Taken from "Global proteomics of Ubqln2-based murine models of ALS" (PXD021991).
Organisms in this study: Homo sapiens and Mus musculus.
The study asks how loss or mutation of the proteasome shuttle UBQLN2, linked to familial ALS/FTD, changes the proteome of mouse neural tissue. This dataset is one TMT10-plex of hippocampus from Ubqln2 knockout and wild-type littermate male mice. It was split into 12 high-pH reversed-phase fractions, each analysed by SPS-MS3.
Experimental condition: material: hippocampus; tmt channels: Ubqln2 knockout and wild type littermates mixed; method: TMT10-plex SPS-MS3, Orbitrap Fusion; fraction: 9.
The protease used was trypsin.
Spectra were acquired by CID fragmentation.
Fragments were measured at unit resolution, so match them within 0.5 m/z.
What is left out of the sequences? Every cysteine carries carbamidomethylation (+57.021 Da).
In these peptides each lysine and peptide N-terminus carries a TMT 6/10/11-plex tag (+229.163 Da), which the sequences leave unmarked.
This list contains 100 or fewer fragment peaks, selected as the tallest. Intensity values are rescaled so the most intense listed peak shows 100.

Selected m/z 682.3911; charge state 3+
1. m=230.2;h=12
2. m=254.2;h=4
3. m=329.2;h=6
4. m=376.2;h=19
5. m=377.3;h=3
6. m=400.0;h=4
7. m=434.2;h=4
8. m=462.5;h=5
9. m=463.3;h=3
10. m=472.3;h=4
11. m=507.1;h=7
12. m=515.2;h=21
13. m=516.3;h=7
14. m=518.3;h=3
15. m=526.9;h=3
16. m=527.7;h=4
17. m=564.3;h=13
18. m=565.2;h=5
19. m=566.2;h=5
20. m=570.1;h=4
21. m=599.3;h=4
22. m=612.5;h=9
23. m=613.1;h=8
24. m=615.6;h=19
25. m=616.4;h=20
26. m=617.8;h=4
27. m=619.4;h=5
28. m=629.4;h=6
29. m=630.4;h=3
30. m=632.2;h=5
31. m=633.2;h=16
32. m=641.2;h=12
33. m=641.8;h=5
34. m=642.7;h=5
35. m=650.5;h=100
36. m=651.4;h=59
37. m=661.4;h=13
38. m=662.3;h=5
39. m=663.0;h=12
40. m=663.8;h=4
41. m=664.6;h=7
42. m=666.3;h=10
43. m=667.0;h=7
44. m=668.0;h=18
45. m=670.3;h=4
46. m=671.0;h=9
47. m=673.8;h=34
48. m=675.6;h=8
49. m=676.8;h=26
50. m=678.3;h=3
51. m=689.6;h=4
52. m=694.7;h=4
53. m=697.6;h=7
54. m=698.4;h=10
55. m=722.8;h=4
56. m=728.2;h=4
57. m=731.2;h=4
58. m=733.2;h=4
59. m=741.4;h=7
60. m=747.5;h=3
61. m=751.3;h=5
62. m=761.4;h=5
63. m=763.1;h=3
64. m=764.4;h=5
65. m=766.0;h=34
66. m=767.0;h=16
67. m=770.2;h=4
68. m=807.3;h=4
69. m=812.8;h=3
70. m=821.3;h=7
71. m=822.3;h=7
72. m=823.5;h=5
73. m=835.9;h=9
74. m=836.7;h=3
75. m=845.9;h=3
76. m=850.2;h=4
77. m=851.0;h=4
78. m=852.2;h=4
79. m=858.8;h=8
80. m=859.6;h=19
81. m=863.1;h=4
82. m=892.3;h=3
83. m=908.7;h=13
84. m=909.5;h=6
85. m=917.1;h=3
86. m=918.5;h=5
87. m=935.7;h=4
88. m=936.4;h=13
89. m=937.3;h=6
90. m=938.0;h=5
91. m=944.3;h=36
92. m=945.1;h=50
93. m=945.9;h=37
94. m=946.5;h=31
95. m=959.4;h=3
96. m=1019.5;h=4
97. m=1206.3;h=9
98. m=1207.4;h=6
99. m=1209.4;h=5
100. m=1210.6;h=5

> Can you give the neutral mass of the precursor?
First m/z − 1.00728, then × 3: 2044.151 Da.

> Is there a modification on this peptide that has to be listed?
No reportable modification.

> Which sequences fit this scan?
VADRPVTQQGLSGMK
Reliability: 0.99

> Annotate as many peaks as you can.
b1 329.2, y1 376.2, y1 M+1 377.3, y2 507.1, b3 515.2, b3 M+1 516.3, y3 564.3, y3 M+1 565.2, b9^2+ 613.1, b10^2+ 641.2, b11^2+ 698.4, y5 764.4, y12^2+ 766.0, y6 821.3, y13^2+ 823.5, b14^2+ 835.9, y14^2+ 858.8

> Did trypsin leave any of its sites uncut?
Count: 0.

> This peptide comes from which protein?
Intraflagellar transport protein 74 homolog (Ift74, Q8BKE9, Mus musculus), residues 67 to 81.